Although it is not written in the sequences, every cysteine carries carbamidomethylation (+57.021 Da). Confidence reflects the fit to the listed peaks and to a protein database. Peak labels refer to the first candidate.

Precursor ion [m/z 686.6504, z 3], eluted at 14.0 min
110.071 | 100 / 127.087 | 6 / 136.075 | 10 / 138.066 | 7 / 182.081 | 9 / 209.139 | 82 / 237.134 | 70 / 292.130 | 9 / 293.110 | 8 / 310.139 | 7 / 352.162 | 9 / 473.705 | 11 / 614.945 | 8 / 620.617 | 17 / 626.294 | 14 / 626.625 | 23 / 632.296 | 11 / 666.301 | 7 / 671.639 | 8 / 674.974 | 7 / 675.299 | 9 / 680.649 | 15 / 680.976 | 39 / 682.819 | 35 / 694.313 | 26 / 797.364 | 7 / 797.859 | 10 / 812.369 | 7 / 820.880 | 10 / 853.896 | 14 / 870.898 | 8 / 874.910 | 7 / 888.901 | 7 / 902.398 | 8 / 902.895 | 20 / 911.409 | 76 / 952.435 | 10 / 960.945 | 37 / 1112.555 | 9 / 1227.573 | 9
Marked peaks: 182.081 = y1, 310.139 = y2, 1112.555 = y8, 1227.573 = y9, 682.819 = y10²⁺, 797.364 = y12²⁺, 853.896 = y13²⁺, 911.409 = y14²⁺, 960.945 = y15²⁺, 237.134 = b2, 352.162 = b3, 694.313 = b6, 473.705 = b8²⁺, 874.910 = b14²⁺, 292.130 = y2-H2O, 293.110 = y2-NH3, 902.398 = y14-H2O²⁺, 902.895 = y14-NH3²⁺, 952.435 = y15-NH3²⁺, 209.139 = a2, 680.649 = parent-H2O³⁺, 680.976 = parent-NH3³⁺, 110.071 = immonium H, 136.075 = immonium Y, 797.859 = y12²⁺+i
Likeliest peptide: HVDINDHDW[Oxidation]TRKSQQY
Conf.: 0.65
Observed mass: 2056.929 Da

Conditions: The sample was prepared from Homo sapiens. The sample: material: sperm; extract: acid-extracted protamines, gel bands of protamine 1 and 2. Protease for the digest: chymotrypsin. The experiment used Orbitrap Fusion Lumos as its mass spectrometer.